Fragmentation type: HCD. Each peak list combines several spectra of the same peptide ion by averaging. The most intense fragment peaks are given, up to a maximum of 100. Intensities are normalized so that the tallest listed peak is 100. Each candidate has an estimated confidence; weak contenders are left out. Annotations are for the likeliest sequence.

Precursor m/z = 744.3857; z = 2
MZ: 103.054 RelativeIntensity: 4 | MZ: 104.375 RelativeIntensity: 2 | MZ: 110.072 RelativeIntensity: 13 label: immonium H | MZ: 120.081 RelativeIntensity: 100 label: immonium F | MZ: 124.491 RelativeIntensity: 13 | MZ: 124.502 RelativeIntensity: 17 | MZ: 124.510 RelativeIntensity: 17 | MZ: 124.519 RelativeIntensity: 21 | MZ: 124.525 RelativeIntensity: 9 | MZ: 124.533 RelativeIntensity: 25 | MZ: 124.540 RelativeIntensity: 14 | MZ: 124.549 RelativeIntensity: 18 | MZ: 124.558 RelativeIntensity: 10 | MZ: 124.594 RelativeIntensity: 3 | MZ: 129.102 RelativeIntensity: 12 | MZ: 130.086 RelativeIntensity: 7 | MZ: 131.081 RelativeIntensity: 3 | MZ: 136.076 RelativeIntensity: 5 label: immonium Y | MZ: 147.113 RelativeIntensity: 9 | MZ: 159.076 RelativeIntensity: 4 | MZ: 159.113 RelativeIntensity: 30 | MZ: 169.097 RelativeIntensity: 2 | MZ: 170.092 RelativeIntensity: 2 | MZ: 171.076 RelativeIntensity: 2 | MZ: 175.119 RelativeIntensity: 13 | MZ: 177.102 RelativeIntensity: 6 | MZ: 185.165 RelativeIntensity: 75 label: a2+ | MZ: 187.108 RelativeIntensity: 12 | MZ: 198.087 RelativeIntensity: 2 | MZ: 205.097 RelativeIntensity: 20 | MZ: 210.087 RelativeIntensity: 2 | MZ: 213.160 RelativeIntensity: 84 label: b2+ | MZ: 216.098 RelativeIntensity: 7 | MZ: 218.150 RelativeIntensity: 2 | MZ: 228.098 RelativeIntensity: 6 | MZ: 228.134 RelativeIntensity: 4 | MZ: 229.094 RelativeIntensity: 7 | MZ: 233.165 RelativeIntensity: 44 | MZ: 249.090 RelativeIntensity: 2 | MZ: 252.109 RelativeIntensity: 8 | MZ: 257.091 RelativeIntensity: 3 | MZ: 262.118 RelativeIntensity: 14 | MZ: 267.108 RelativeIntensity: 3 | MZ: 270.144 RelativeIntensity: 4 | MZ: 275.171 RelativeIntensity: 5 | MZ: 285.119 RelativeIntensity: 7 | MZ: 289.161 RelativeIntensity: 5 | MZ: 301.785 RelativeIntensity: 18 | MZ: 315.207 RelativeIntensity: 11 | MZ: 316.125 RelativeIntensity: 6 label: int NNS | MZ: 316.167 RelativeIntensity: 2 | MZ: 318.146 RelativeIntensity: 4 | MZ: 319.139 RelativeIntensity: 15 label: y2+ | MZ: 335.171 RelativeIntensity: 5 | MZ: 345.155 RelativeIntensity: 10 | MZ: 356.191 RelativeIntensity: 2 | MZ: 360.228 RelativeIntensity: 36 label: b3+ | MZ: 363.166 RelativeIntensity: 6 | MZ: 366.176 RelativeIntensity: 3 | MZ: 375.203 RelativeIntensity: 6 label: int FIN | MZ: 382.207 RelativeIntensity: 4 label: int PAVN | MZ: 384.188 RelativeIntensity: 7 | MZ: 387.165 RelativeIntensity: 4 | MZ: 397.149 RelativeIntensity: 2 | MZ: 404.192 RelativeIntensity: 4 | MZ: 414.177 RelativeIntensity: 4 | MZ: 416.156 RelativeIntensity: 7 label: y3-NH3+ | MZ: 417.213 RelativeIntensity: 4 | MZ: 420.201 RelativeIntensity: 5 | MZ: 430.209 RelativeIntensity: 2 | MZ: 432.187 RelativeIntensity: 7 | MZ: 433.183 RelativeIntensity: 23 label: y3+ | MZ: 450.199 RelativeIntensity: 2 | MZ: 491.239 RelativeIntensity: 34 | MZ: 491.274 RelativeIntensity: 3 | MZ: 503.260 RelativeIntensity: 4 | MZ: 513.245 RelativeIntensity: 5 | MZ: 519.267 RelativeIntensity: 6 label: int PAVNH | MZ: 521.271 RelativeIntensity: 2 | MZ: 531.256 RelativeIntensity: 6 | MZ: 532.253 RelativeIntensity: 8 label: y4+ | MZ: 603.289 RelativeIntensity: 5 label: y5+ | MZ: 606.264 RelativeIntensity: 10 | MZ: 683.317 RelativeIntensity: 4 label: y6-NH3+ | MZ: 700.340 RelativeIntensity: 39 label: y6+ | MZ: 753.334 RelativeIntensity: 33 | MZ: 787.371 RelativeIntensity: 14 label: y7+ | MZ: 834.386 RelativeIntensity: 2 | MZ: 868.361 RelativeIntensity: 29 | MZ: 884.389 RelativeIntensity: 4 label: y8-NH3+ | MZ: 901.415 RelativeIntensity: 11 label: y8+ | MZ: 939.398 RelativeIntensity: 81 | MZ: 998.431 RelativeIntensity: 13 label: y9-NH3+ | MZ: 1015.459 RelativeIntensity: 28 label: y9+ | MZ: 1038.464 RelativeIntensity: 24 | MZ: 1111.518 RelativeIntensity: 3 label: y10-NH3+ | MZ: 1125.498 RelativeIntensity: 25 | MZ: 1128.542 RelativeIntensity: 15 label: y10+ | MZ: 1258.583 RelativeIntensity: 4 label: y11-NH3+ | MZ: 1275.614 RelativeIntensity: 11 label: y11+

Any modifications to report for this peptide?
No modifications to list.

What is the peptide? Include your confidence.
VIFINNSPAVNHY, 0.99

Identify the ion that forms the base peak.
The signal at m/z 120.081 is annotated immonium F: the immonium ion of phenylalanine.

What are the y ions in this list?
y2, y3, y4, y5, y6, y7, y8, y9, y10 and y11.

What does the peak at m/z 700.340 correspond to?
Peak m/z 700.340 -> y6+: the last 6 residues (PAVNHY), charge 1+.

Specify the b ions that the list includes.
b2 and b3.